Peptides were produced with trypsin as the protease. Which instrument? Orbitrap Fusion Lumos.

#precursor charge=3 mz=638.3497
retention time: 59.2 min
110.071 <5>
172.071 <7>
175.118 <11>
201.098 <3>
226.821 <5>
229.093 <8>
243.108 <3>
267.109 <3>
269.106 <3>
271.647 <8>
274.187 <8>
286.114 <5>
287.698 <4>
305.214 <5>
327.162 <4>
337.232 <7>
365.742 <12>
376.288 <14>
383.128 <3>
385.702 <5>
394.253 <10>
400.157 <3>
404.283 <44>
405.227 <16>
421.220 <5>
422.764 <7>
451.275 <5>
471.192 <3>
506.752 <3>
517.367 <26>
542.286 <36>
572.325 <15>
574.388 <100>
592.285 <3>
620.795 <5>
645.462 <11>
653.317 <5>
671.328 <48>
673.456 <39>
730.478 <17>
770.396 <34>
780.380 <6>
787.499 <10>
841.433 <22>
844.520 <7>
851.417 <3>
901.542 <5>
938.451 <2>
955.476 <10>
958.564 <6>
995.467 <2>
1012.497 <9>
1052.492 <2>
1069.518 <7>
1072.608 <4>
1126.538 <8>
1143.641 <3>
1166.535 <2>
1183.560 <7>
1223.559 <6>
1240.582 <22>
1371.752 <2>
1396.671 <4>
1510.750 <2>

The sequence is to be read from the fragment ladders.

Precursor neutral mass is 1912.027 Da (m/z 638.3497, charge state 3+).

y series, C-terminal residue first, counted from water plus a proton (19.018):
y1 175.118: +156.100 = R
y2 274.187: +99.069 = V
y3 405.227: +131.040 = M
y4 542.286: +137.059 = H
y5 671.328: +129.042 = E
y6 770.396: +99.068 = V
y7 841.433: +71.037 = A
y8 955.476: +114.043 = N
y9 1012.497: +57.021 = G
y10 1069.518: +57.021 = G
y11 1126.538: +57.020 = G
y12 1183.560: +57.022 = G
y13 1240.582: +57.022 = G
y(n) 1396.671: +156.089 = a gap (could be R, or G + V, in either order)
Remaining mass between the last y ion and MH+: 516.36 = a gap (could be L/I + V, after taking off the terminal +304.21, in either order)

b series, read from the N-terminus, beginning at a proton (1.007):
b1 404.283: +403.276 = V with the terminal +304.21
b2 517.367: +113.084 = L/I
b3 574.388: +57.021 = G
b4 673.456: +99.068 = V
b5 730.478: +57.022 = G
b6 787.499: +57.021 = G
b7 844.520: +57.021 = G
b8 901.542: +57.022 = G
b9 958.564: +57.022 = G
b10 1072.608: +114.044 = N
b11 1143.641: +71.033 = A
b13 1371.752: +228.111 = a gap (could be D + L/I, or E + V, or M + P, in either order)

The matched sequence, [+304.2071]-VIGVGGGGGNAVEHMVR, has a theoretical mass of 1912.027 Da. Note that the steps do not separate L from I.

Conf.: very strong, 99%
Peak assignments: 110.071 imm(H), 172.071 GN internal, 175.118 y1, 229.093 GGN internal, 243.108 GNA internal, 267.109 EH internal, 269.106 HM internal, 271.647 y4 2+, 274.187 y2, 286.114 GGGN internal, 305.214 whole tag, 327.162 y5-H2O 2+, 376.288 a1, 385.702 y6 2+, 404.283 b1, 405.227 y3, 421.220 y7 2+, 506.752 y9 2+, 517.367 b2, 542.286 y4, 574.388 b3, 592.285 y12 2+, 620.795 y13 2+, 645.462 a4, 653.317 y5-H2O, 671.328 y5, 673.456 b4, 730.478 b5, 770.396 y6, 787.499 b6, 841.433 y7, 844.520 b7, 901.542 b8, 938.451 y8-NH3, 955.476 y8, 958.564 b9, 995.467 y9-NH3, 1012.497 y9, 1052.492 y10-NH3, 1069.518 y10, 1072.608 b10, 1126.538 y11, 1143.641 b11, 1166.535 y12-NH3, 1183.560 y12, 1223.559 y13-NH3, 1240.582 y13, 1371.752 b13, 1396.671 y15